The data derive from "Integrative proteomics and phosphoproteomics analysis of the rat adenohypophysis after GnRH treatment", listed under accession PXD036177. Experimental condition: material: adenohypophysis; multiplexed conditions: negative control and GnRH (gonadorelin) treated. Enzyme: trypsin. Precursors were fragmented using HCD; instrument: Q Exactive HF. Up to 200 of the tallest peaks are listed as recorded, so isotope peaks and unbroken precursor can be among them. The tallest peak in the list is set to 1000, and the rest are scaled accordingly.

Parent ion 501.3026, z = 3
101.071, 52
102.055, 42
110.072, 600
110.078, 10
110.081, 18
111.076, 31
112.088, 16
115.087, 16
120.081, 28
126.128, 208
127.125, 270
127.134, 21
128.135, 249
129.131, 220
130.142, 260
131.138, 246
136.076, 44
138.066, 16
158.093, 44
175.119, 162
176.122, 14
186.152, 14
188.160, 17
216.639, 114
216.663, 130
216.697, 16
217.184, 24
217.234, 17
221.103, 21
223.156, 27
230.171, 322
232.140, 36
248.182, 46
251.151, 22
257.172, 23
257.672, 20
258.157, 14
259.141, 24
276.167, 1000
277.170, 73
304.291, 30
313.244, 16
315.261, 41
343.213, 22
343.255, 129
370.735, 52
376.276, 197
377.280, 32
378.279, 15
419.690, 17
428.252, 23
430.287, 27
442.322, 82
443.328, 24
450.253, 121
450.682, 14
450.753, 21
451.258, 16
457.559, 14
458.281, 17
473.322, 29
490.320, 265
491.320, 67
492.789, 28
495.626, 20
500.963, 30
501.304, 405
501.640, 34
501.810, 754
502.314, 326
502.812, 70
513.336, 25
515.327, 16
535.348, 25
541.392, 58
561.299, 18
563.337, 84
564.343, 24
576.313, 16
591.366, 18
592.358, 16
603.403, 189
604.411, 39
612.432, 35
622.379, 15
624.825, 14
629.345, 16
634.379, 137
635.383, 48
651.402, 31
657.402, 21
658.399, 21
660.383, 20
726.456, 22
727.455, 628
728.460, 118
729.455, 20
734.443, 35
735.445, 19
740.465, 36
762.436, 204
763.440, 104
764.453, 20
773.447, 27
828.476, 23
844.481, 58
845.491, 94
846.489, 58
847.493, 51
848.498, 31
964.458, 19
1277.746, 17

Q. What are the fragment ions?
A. 376.276 -> y1 +K[+229.1629]; 490.320 -> y2 +N; 603.403 -> y3 +L; 740.465 -> y4 +H; 370.735 -> y4 2+; 450.253 -> b2 +[+229.1629]-GY; 563.337 -> b3 +I; 634.379 -> b4 +A; 762.436 -> b5 +Q; 535.348 -> a3; 734.443 -> a5; 495.626 -> precursor-NH3 3+; 501.304 -> precursor 3+; 101.071 -> Q immonium; 110.072 -> H immonium; 136.076 -> Y immonium; 230.171 -> intact tag; 126.128 -> reporter ion; 127.125 -> reporter ion; 127.134 -> reporter ion; 128.135 -> reporter ion; 129.131 -> reporter ion; 130.142 -> reporter ion; 131.138 -> reporter ion; 111.076 -> H immonium M+1; 377.280 -> y1 M+1; 451.258 -> b2 M+1; 491.320 -> y2 M+1; 501.640 -> precursor 3+ M+1; 564.343 -> b3 M+1; 604.411 -> y3 M+1; 635.383 -> b4 M+1; 735.445 -> a5 M+1; 763.440 -> b5 M+1

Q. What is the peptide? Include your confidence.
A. {"[+229.1629]-GYIAQHLNK[+229.1629]": 0.99}

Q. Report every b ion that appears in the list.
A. b2, b3, b4 and b5.

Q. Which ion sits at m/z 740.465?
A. The ion at m/z 740.465 is y4, corresponding to the last 4 residues (HLNK), charge 1+.